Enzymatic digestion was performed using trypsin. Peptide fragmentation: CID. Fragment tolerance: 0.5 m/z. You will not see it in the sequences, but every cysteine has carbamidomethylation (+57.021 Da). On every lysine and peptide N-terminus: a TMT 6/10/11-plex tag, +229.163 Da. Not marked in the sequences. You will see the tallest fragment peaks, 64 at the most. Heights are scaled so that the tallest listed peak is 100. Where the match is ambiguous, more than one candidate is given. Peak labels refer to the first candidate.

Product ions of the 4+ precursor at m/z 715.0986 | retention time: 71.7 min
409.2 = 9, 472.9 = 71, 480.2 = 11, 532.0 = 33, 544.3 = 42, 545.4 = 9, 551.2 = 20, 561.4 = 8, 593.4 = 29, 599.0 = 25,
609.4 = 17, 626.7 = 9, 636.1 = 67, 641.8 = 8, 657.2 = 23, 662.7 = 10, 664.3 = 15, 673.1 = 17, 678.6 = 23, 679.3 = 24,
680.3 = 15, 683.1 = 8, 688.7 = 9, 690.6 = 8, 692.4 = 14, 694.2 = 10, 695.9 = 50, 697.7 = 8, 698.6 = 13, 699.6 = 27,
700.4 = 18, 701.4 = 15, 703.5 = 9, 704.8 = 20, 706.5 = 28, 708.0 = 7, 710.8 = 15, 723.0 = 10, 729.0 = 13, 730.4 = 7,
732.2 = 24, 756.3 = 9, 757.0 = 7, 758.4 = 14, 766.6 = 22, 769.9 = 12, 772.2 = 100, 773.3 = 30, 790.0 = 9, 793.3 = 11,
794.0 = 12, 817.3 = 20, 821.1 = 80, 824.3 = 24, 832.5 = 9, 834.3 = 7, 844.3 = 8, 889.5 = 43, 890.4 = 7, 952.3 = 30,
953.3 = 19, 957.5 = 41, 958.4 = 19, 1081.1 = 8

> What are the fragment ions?
mz,ion
409.2,y3
472.9,b6++
480.2,y4
544.3,b3
545.4,b3 iso1
551.2,y5
609.4,y10++
636.1,b14+++
664.3,y6
710.8,prec-H2O++++
730.4,y12++
756.3,b11++
772.2,y19+++
821.1,b12++
824.3,y7
834.3,y21+++
844.3,y14++
889.5,b13++
952.3,y8
953.3,y8 iso1
957.5,y16++

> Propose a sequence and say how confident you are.
QGEERDPEVELEHQQCLAAFSR [0.99]

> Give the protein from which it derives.
N-alpha-acetyltransferase 35, NatC auxiliary subunit (Naa35, Q6PHQ8), residues 215 to 236.

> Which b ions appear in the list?
b3, b6, b11, b12, b13 and b14.

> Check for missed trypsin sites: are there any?
1, after R5.